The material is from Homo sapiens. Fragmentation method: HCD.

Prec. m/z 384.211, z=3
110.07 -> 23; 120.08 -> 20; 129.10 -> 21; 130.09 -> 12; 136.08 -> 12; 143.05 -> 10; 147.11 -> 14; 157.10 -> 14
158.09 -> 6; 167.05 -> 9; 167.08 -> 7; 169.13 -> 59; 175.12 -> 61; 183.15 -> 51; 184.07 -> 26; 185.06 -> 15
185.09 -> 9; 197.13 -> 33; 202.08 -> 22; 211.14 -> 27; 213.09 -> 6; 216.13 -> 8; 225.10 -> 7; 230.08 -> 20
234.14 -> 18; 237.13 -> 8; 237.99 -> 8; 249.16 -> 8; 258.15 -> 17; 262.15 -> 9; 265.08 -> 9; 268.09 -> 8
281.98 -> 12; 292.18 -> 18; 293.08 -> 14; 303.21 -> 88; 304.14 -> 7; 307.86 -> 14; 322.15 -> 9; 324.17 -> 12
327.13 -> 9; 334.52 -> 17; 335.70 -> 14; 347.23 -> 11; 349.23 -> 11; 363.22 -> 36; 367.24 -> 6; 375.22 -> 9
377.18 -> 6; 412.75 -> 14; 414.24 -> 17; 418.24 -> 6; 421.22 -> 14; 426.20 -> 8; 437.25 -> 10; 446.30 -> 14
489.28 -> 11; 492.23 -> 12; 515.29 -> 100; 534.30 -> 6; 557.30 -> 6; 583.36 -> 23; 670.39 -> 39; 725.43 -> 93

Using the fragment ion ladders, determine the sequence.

Precursor m/z 384.211 at 3+ works out to 1149.611 Da neutral mass.

Here is the y series, read from the C-terminus and starting from water plus a proton (19.018):
y1 175.12: +156.10 = R
y2 303.21: +128.09 = K
y3 418.24: +115.03 = D
y4 515.29: +97.05 = P
y6 725.43: +210.14 = a mass that would fit L/I + P
MH+ - last y ion: 425.19 = unidentified residues

From a start of one proton (1.007), the b ions read from the N-terminal end:
b2 230.08: +229.07 = a mass that would fit D + N
b3 327.13: +97.05 = P
b4 426.20: +99.07 = V

Result: <229.07>PV<210.14>PDKR, incomplete where a mass is shown.

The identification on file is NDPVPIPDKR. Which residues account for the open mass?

Gap 229.07 -> ND (229.070)
Gap 210.14 -> PI (210.137)
The whole peptide comes to 1149.614 Da, against 1149.611 measured.

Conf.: very high, 99%
Ions assigned: 158.09 y1-17, 175.12 y1, 202.08 a2, 230.08 b2, 258.15 y4^2, 303.21 y2, 307.86 y8^3, 327.13 b3, 363.22 y6^2, 412.75 y7^2, 418.24 y3, 426.20 b4, 515.29 y4, 725.43 y6